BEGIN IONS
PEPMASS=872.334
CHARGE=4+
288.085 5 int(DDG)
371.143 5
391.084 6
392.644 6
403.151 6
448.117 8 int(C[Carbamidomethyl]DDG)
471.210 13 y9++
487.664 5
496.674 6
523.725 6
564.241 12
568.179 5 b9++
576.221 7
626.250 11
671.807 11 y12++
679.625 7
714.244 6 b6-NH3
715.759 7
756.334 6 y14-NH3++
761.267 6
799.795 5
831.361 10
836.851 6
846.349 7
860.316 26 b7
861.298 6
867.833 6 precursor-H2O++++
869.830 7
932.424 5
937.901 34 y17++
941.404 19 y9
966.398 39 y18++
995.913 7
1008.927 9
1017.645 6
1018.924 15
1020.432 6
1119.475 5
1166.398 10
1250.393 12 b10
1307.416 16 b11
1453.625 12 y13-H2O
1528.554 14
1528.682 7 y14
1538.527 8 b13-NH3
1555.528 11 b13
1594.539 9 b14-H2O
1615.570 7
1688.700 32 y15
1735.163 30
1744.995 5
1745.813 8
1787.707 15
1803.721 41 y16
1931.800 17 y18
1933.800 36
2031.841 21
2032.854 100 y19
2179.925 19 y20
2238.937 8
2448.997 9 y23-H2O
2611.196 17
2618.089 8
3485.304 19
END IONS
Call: C[Pyro-carbamidomethyl]VDGRC[Carbamidomethyl]EC[Carbamidomethyl]DDGFTGADC[Carbamidomethyl]GELKC[Carbamidomethyl]PNGC[Carbamidomethyl]SGHGR
Est. probability: 35%
Measured neutral mass: 3485.307 Da

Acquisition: Taxonomy: Homo sapiens. The protein sample was treated with trypsin for digestion. The spectra were recorded on timsTOF Pro. Multiply charged fragments may be listed at their singly charged m/z, since the data were charge-deconvoluted.